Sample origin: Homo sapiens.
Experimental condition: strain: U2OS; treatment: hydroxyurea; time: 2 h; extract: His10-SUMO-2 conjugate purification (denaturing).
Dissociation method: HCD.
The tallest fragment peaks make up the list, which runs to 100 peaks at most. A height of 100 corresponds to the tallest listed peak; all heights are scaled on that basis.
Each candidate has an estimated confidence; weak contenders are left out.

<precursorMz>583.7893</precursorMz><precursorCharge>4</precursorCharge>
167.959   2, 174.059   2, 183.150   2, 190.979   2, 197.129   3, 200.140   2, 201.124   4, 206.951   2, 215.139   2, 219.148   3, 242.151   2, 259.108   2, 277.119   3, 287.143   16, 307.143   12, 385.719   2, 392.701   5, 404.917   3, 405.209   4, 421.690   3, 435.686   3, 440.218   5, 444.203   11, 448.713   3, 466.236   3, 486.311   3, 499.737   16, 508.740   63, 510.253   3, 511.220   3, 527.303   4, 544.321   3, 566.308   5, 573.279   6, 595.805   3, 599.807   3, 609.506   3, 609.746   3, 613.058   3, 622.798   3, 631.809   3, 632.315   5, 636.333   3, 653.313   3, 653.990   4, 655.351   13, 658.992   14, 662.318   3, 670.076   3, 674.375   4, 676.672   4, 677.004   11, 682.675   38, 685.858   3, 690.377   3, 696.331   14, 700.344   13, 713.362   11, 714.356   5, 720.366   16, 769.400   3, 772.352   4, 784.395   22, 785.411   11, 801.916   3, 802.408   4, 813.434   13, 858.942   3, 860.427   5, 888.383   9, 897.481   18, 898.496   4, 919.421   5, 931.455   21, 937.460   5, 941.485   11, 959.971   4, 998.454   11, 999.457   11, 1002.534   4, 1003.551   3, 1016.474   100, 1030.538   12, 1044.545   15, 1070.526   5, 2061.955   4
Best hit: (+42.01)-MIAARDLQEFVPFGRDHC(+57.02)K [very high, 99%]
Mods: acetylation on the N-terminus and carbamidomethylation on C18 | Formula: C102H158N30O29S2 | Calculated monoisotopic mass: 2331.1252 Da | Explained intensity: 56% | Bonds covered: 12 of 18 | Order taken from the database: A4-D6, F10-V11, G14-D16, C18-K19
Fragment matches:
b1+: 174.059
int(VP): 197.129
int(LQ): 242.151
int(EF-H2O): 259.108
int(EF): 277.119
b2+: 287.143
y2+: 307.143
y3+: 444.203
y8-H2O++: 499.737
y8++: 508.740
int(PFGRD): 573.279
y10-H2O++: 622.798
y10++: 631.809
y16+++: 658.992
y17+++: 682.675
y11++: 696.331
b6+: 700.344
y18+++: 720.366
y6+: 772.352
b7+: 813.434
y7+: 919.421
b8+: 941.485
y8-H2O+: 998.454
y8-H2O+ isotope: 999.457
y8+: 1016.474
b9+: 1070.526